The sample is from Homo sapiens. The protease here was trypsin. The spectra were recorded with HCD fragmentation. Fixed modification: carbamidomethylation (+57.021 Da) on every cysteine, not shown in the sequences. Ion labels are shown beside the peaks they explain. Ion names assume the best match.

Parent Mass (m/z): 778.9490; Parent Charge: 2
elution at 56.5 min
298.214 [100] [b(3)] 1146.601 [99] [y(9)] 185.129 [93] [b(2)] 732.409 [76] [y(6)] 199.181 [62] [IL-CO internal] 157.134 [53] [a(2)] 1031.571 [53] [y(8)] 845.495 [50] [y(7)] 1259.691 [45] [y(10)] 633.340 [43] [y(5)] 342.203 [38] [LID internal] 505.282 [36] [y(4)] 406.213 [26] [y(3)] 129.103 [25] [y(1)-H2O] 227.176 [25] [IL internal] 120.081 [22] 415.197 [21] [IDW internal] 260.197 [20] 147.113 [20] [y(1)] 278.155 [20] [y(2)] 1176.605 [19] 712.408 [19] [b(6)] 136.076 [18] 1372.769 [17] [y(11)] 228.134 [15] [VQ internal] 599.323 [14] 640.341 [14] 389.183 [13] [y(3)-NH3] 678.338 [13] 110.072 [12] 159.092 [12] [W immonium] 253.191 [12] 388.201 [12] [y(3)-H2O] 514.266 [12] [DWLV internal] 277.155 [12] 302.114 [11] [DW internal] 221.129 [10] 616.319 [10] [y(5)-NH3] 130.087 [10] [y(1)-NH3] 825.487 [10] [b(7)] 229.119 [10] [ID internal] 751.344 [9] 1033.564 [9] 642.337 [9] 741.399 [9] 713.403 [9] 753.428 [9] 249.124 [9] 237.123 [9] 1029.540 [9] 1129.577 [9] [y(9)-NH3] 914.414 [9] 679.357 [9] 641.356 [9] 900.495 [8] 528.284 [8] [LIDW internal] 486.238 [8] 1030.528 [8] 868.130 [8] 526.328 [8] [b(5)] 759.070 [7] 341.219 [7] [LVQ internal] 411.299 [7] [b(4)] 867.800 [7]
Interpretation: AILIDWLVQVQMK, probability 0.99
Mods: none | Formula: C73H121N17O18S | Precursor mass error: +2.5 ppm | Share of listed intensity explained: 77% | From protein: G2/mitotic-specific cyclin-B1 (CCNB1, P14635) | Protein positions: 203-215 | Organism: Homo sapiens